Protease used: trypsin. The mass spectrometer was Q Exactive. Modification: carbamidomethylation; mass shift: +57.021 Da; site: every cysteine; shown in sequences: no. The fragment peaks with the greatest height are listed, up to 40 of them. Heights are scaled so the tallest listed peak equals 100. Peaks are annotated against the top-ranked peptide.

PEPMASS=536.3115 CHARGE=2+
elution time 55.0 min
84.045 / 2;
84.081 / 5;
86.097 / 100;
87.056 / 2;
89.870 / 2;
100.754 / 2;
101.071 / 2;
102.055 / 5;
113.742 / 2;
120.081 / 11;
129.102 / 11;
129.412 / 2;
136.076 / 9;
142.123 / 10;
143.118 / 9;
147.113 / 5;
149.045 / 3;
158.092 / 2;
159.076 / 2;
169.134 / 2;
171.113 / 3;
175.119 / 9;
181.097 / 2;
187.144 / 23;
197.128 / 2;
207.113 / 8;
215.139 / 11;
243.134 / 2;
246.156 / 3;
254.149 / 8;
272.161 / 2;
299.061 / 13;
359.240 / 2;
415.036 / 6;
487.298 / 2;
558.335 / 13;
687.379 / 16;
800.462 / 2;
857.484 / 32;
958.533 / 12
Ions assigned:
84.045 → imm. E-H2O
86.097 → imm. L/I
101.071 → imm. Q
102.055 → imm. E
143.118 → int. GL-CO
158.092 → y1-NH3
159.076 → int. TG
171.113 → int. GL
175.119 → y1
187.144 → a2
197.128 → b2-H2O
215.139 → b2
243.134 → int. LE
246.156 → y2
254.149 → b3-H2O
272.161 → b3
359.240 → y3
487.298 → y4
558.335 → y5
687.379 → y6
800.462 → y7
857.484 → y8
958.533 → y9
First choice: ITGLEAQLAR
Conf.: secure, 99%
Modifications: none; Molecular formula: C46H82N14O15; Theoretical neutral mass: 1070.6084 Da; Mass error: +0.0 ppm; Intensity explained: 74%; Precursor neutral mass: 1070.608 Da; Order not shown by the fragments: none